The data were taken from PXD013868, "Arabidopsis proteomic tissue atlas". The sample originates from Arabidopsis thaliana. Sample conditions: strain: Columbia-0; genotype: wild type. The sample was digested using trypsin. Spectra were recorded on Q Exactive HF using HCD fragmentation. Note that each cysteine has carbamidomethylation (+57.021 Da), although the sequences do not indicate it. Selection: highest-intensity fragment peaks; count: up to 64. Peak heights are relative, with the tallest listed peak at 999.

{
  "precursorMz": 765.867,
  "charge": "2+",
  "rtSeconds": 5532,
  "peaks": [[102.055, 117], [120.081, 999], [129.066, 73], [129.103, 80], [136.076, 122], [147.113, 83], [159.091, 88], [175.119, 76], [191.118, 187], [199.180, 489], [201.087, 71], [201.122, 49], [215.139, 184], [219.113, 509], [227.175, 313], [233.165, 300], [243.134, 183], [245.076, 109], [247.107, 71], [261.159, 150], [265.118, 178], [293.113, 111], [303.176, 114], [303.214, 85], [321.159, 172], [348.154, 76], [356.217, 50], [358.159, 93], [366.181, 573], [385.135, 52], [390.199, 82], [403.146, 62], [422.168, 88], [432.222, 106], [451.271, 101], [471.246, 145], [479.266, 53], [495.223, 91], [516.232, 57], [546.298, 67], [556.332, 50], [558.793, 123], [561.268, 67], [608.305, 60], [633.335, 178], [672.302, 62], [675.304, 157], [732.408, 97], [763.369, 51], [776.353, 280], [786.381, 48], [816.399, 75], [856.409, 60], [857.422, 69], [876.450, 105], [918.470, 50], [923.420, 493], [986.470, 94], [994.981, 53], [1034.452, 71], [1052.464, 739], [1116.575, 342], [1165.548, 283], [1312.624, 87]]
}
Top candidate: FAFIEFTNEEGAR
ID confidence: 99%
Runners-up: none found
Modified residues: none | Calculated mass: 1529.7151 Da | Share of listed intensity explained: 59% | Bonds covered: 10 of 12 | Order taken from the database: F1-A2, G11-A12
Assignments: y1 (175.119) | y3 (303.176) | y4 (432.222) | y5 (561.268) | y6 (675.304) | y7 (776.353) | y8 (923.420) | y9 (1052.464) | y10 (1165.548) | y11 (1312.624) | b2 (219.113) | b3 (366.181) | b4 (479.266) | b5 (608.305) | y9-18 (1034.452) | a2 (191.118) | a4 (451.271) | internal-GA (129.066) | internal-IE-28 (215.139) | internal-FI-28 (233.165) | internal-IE (243.134) | internal-FI (261.159) | internal-FIE (390.199) | immonium E (102.055) | immonium F (120.081)